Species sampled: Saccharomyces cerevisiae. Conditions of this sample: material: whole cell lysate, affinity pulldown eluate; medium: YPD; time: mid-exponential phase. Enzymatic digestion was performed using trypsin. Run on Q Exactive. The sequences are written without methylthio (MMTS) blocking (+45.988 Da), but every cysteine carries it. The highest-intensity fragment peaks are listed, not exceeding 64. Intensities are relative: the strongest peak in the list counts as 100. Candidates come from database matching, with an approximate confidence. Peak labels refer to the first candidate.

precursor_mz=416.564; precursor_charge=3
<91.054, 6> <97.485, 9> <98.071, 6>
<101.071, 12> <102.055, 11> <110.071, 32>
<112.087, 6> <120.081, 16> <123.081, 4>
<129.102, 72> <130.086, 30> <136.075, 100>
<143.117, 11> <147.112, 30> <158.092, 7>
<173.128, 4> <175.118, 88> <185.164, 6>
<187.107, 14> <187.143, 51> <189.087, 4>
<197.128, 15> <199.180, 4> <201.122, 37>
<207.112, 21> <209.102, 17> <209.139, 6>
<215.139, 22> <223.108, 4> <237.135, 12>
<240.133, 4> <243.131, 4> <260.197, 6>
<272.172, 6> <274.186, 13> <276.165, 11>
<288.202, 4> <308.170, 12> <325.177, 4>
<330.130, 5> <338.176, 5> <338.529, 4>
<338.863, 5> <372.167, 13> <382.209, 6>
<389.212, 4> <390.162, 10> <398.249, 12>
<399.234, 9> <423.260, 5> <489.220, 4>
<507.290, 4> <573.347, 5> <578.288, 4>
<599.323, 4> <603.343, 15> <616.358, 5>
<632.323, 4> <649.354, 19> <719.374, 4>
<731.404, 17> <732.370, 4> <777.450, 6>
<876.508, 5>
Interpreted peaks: 147.112 y1 +K, 260.197 y2 +L, 423.260 y3 +Y, 649.354 y5 +PE, 325.177 y5^2+, 777.450 y6 +K, 876.508 y7 +V, 507.290 y8^2+ +H, 338.529 y8^3+, 372.167 b3 +YAH, 599.323 b5 +VK, 129.102 y1-18, 130.086 y1-17, 632.323 y5-17, 207.112 a2, 308.170 internal AHV, 390.162 internal PEY, 102.055 imm. E, 110.071 imm. H, 136.075 imm. Y, 338.863 y8^3+ 13C
Peptide: YAHVKPEYLK
Match probability: 99%
Molecular formula: C60H90N14O15
Calculated monoisotopic mass: 1246.6710 Da
Backbone bonds with an ion: 7 of 9
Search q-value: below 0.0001